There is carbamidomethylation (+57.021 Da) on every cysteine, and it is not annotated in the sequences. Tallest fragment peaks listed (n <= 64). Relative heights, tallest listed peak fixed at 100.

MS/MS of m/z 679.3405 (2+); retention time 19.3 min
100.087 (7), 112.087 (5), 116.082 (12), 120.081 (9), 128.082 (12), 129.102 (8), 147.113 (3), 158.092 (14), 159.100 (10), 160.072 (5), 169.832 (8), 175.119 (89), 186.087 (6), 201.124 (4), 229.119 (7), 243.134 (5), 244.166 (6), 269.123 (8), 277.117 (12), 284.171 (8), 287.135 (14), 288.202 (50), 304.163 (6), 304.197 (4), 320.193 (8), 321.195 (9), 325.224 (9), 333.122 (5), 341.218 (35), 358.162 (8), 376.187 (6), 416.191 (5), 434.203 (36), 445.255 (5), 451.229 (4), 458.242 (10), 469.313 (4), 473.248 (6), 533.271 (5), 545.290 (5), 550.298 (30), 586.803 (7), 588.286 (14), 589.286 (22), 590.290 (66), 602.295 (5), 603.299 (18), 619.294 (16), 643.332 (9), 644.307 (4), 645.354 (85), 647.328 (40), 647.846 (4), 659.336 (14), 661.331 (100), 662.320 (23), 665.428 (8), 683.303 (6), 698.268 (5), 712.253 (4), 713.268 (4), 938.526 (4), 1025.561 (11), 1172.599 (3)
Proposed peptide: NAM[+15.9949]SGSEPVKPPK
Reliability: probable, 90%
Other candidates: none
PTMs: oxidation on M3
Formula: C57H96N16O20S
Monoisotopic mass: 1356.6708 Da
Precursor error: -3.2 ppm
Matched intensity: 13%
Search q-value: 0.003
Taxon: Marchantia polymorpha
Neutral mass: 1356.666 Da
Marked peaks: y1-H2O at 129.102, y1 at 147.113, a2 at 158.092, b2 at 186.087, y2 at 244.166, b3-CH4SO at 269.123, b3 at 333.122, y3 at 341.218, y4 at 469.313, y11++ at 586.803, y6 at 665.428, y9 at 938.526, y10 at 1025.561, y11 at 1172.599

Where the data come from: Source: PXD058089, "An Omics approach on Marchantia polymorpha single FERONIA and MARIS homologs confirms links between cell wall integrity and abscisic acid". The analysed material came from Marchantia polymorpha. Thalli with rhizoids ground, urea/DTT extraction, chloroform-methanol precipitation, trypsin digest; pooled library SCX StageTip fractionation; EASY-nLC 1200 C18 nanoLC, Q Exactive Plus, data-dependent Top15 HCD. Recorded for this sample: run type: fraction series; material: thallus with rhizoids; pooled conditions: Tak-1, Tak-2, Mpfer-1, Mpmri-1; extract: strong cation exchange fractionation; fraction: SCX fraction 6. Digestion protease: trypsin. Acquisition details: instrument Q Exactive Plus, fragmentation HCD.